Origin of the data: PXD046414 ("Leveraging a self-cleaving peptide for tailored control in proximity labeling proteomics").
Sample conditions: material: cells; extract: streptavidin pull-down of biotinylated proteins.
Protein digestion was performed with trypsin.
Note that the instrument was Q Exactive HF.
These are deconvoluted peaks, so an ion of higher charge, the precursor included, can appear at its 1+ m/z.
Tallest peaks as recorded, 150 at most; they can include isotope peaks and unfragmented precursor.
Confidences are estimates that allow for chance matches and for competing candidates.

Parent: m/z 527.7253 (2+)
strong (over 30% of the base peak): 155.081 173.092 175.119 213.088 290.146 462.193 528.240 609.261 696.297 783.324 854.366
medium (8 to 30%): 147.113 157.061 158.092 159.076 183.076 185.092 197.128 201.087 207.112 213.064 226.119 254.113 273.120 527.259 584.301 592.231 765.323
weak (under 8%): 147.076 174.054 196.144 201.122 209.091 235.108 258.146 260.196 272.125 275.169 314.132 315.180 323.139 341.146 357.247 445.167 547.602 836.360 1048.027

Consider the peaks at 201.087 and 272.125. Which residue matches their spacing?
The difference is 71.038, which corresponds to alanine (A), residue mass 71.037.

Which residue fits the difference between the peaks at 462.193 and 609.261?
The gap is 147.068, which matches phenylalanine (F), residue mass 147.068.

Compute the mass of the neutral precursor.
First m/z − 1.00728, then × 2: 1053.436 Da.

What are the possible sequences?
EAASSFGDDR
Match probability: 0.99
Competing matches: -

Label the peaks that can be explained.
290.146 -> y2, 175.119 -> y1, 696.297 -> y6, 462.193 -> y4, 783.324 -> y7, 173.092 -> a2, 609.261 -> y5, 854.366 -> y8, 201.087 -> b2, 183.076 -> b2-H2O, 158.092 -> y1-NH3, 254.113 -> b3-H2O, 207.112 -> internal SF-CO, 273.120 -> y2-NH3, 159.076 -> internal AS, 592.231 -> y5-NH3, 765.323 -> y7-H2O, 235.108 -> internal SF, 445.167 -> y4-NH3, 836.360 -> y8-H2O, 272.125 -> b3, 341.146 -> b4-H2O

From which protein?
Propionyl-CoA carboxylase alpha chain, mitochondrial (PCCA, P05165), residues 248 to 257.